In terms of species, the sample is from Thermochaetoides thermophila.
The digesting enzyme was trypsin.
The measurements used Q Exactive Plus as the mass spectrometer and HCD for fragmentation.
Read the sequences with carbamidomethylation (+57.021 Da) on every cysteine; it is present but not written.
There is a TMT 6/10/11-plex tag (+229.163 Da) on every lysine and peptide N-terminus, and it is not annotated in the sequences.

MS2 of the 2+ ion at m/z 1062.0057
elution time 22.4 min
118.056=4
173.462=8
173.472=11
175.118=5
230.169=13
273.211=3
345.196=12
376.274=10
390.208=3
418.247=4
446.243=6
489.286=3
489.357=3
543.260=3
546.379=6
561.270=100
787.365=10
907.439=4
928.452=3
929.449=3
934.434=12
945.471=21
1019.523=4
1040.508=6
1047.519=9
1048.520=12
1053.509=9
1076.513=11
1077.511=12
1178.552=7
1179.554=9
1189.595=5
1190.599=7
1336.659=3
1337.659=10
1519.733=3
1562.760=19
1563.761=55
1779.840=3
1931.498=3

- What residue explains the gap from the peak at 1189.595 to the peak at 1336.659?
  Subtraction gives 147.064, which matches the residue mass of phenylalanine (F) (147.068).

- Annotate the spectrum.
  b3: 561.270
y10: 945.471
y15: 1562.760
whole tag: 230.169
b1: 345.196
b6: 934.434
y11 isotope: 1077.511
b7 isotope: 1048.520
y11: 1076.513
b5: 787.365
b8 isotope: 1179.554
b7: 1047.519
parent-NH3^2: 1053.509
b8: 1178.552
b2: 446.243
y1: 175.118
y12: 1189.595
a7: 1019.523
a2: 418.247
b3-H2O: 543.260
y13: 1336.659
y10-NH3 isotope: 929.449
y4: 390.208
y10-NH3: 928.452

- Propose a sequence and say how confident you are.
  - DTDPEFIMPSATAQGTGR 90%

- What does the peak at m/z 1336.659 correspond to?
  That peak, m/z 1336.659, is y13: the last 13 residues (FIMPSATAQGTGR), charge 1+.

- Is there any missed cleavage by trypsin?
  Zero missed sites.